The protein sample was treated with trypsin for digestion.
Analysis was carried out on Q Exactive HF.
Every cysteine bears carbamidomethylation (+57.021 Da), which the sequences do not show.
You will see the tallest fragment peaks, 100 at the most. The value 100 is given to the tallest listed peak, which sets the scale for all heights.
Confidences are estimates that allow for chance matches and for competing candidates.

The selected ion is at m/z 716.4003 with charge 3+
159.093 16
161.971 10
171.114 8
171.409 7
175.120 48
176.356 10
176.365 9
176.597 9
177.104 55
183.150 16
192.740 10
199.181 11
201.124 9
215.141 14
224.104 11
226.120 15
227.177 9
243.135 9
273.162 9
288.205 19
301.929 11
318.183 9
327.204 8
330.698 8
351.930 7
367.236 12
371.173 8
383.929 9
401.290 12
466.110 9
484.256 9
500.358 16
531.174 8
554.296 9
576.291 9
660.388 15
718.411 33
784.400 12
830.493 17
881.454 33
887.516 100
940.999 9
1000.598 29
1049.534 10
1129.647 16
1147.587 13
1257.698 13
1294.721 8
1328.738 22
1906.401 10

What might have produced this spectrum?
GFLFGPSLAQELGLGCVLIR (confident, 98%)

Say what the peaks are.
175.120 -> y1; 288.205 -> y2; 401.290 -> y3; 500.358 -> y4; 660.388 -> y5; 330.698 -> y5²⁺; 830.493 -> y7; 887.516 -> y8; 1000.598 -> y9; 1129.647 -> y10; 1257.698 -> y11; 1328.738 -> y12; 318.183 -> b3; 1147.587 -> b11; 177.104 -> a2; 171.114 -> internal LG; 199.181 -> internal LI-CO; 201.124 -> internal SL; 215.141 -> internal EL-CO; 227.177 -> internal LI; 243.135 -> internal EL

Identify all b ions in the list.
b3 and b11.

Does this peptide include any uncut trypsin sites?
None present.